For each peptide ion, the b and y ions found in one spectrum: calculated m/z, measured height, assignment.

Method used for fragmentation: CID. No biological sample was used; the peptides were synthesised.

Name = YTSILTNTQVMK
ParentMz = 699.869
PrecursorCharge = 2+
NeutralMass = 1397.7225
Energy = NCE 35
[265.118,8.4] = b2,
[278.153,10.5] = y2,
[352.150,3.2] = b3,
[377.222,10.5] = y3,
[465.234,8.4] = b4,
[467.755,2.1] = y8(2+),
[505.280,9.5] = y4,
[567.813,11.6] = y10(2+),
[578.318,15.8] = b5,
[606.328,13.7] = y5,
[618.337,2.1] = y11(2+),
[679.366,8.4] = b6,
[720.371,31.6] = y6,
[793.409,3.2] = b7,
[821.419,100.0] = y7,
[894.457,3.2] = b8,
[934.503,85.3] = y8,
[1022.515,4.2] = b9,
[1047.587,15.8] = y9,
[1121.584,9.5] = b10,
[1134.619,40.0] = y10,
[1235.666,4.2] = y11,
[1252.624,5.3] = b11

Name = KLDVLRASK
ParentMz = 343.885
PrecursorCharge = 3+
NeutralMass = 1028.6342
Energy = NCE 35
[337.221,20.7] = y6(2+),
[357.213,3.4] = b3,
[394.735,41.4] = y7(2+),
[442.272,27.6] = b8(2+),
[451.277,100.0] = y8(2+),
[456.282,3.4] = b4

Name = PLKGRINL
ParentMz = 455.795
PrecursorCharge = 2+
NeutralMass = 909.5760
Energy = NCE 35
[211.144,23.0] = b2,
[246.145,5.0] = y2,
[333.227,6.0] = b6(2+),
[339.239,6.0] = b3,
[350.727,43.0] = y6(2+),
[359.229,3.0] = y3,
[390.248,50.0] = b7(2+),
[396.261,3.0] = b4,
[407.269,29.0] = y7(2+),
[515.330,2.0] = y4,
[552.362,5.0] = b5,
[572.352,59.0] = y5,
[665.446,16.0] = b6,
[700.446,100.0] = y6,
[779.489,3.0] = b7,
[813.531,10.0] = y7

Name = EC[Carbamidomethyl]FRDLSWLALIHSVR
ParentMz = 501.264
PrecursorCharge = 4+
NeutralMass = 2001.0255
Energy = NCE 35
[249.643,2.0] = y4(2+),
[274.187,4.0] = y2,
[306.185,2.0] = y5(2+),
[361.219,3.0] = y3,
[362.727,5.0] = y6(2+),
[394.565,14.0] = y10(3+),
[398.245,26.0] = y7(2+),
[411.184,4.0] = b6(2+),
[432.259,3.0] = y11(3+),
[437.149,4.0] = b3,
[454.787,37.0] = y8(2+),
[470.602,1.0] = y12(3+),
[522.635,5.0] = y13(3+),
[547.740,56.0] = b8(2+),
[571.658,14.0] = y14(3+),
[591.343,100.0] = y10(2+),
[593.250,2.0] = b4,
[611.362,3.0] = y5,
[625.002,2.0] = y15(3+),
[705.399,1.0] = y12(2+),
[724.446,2.0] = y6,
[795.484,2.0] = y7

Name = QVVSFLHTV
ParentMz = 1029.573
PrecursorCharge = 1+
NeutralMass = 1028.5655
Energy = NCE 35
[356.193,27.0] = y3,
[469.277,9.0] = y4,
[561.303,2.0] = b5,
[616.345,9.0] = y5,
[674.387,16.0] = b6,
[703.377,27.0] = y6,
[802.446,20.0] = y7,
[811.446,70.0] = b7,
[901.514,2.0] = y8,
[912.494,100.0] = b8

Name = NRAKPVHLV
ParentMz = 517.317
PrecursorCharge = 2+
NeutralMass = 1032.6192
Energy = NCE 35
[231.170,1.0] = y2,
[271.151,2.0] = b2,
[333.706,3.0] = b6(2+),
[342.188,1.0] = b3,
[368.229,6.0] = y3,
[402.235,51.0] = b7(2+),
[458.777,100.0] = b8(2+),
[460.295,1.0] = y8(2+),
[470.283,9.0] = b4,
[564.350,5.0] = y5,
[666.405,8.0] = b6,
[763.482,2.0] = y7,
[803.464,3.0] = b7

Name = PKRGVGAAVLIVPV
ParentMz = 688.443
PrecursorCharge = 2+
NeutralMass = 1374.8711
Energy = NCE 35
[215.139,4.0] = y2,
[314.207,1.0] = y3,
[475.301,3.0] = b10(2+),
[531.843,15.0] = b11(2+),
[581.377,100.0] = b12(2+),
[629.903,6.0] = b13(2+),
[639.444,2.0] = y6,
[666.405,3.0] = b7,
[836.510,2.0] = b9,
[949.594,1.0] = b10,
[1062.678,4.0] = b11,
[1161.747,17.0] = b12

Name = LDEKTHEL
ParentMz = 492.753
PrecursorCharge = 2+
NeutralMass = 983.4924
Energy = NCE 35
[229.118,28.2] = b2,
[243.632,2.6] = b4(2+),
[261.145,3.8] = y2,
[358.161,7.7] = b3,
[362.685,7.7] = b6(2+),
[378.698,100.0] = y6(2+),
[398.203,10.3] = y3,
[427.206,79.5] = b7(2+),
[436.211,92.3] = y7(2+),
[486.256,2.6] = b4,
[499.251,7.7] = y4,
[587.304,5.1] = b5,
[627.346,15.4] = y5,
[724.362,23.1] = b6,
[756.389,33.3] = y6,
[853.405,6.4] = b7,
[871.416,15.4] = y7

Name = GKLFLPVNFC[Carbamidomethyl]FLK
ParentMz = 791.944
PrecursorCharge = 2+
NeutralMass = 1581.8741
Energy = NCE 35
[260.197,2.0] = y2,
[299.208,3.0] = b3,
[407.265,2.0] = y3,
[435.266,2.0] = b8(2+),
[446.276,13.0] = b4,
[512.768,3.0] = y8(2+),
[559.360,34.0] = b5,
[567.296,2.0] = y4,
[569.310,2.0] = y9(2+),
[588.815,1.0] = b10(2+),
[642.844,2.0] = y10(2+),
[656.413,38.0] = b6,
[662.350,3.0] = b11(2+),
[699.386,3.0] = y11(2+),
[714.364,4.0] = y5,
[718.892,4.0] = b12(2+),
[755.481,6.0] = b7,
[763.434,9.0] = y12(2+),
[828.407,4.0] = y6,
[869.524,1.0] = b8,
[927.476,2.0] = y7,
[1016.593,2.0] = b9,
[1024.528,100.0] = y8,
[1137.613,18.0] = y9,
[1176.623,3.0] = b10,
[1284.681,13.0] = y10,
[1323.692,3.0] = b11,
[1397.765,5.0] = y11,
[1436.776,5.0] = b12

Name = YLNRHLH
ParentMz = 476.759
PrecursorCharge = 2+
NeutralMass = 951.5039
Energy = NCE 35
[156.077,43.0] = y1,
[269.161,11.0] = y2,
[277.155,3.0] = b2,
[338.686,9.0] = y5(2+),
[342.682,2.0] = b5(2+),
[391.198,1.0] = b3,
[395.228,10.0] = y6(2+),
[399.224,12.0] = b6(2+),
[406.220,4.0] = y3,
[547.299,7.0] = b4,
[562.321,3.0] = y4,
[676.364,20.0] = y5,
[684.358,20.0] = b5,
[797.442,100.0] = b6

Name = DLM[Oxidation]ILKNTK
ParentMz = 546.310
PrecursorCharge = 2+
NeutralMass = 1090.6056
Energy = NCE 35
[229.118,7.4] = b2,
[248.160,3.7] = y2,
[362.203,22.2] = y3,
[376.154,37.0] = b3,
[432.255,70.4] = y7(2+),
[473.257,7.4] = b8(2+),
[489.238,100.0] = b4,
[490.298,37.0] = y4,
[602.322,11.1] = b5,
[603.382,55.6] = y5,
[716.466,59.3] = y6,
[844.460,3.7] = b7,
[863.502,18.5] = y7,
[945.507,7.4] = b8

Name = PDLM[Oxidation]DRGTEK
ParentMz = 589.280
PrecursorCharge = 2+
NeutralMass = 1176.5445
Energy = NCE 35
[213.087,6.0] = b2,
[276.155,2.0] = y2,
[326.171,4.0] = b3,
[377.203,4.0] = y3,
[434.225,4.0] = y4,
[451.705,2.0] = b8(2+),
[473.206,6.0] = b4,
[483.240,100.0] = y8(2+),
[516.227,15.0] = b9(2+),
[540.753,11.0] = y9(2+),
[705.353,4.0] = y6,
[744.334,3.0] = b6,
[852.388,4.0] = y7,
[902.404,5.0] = b8,
[965.472,6.0] = y8,
[1031.446,14.0] = b9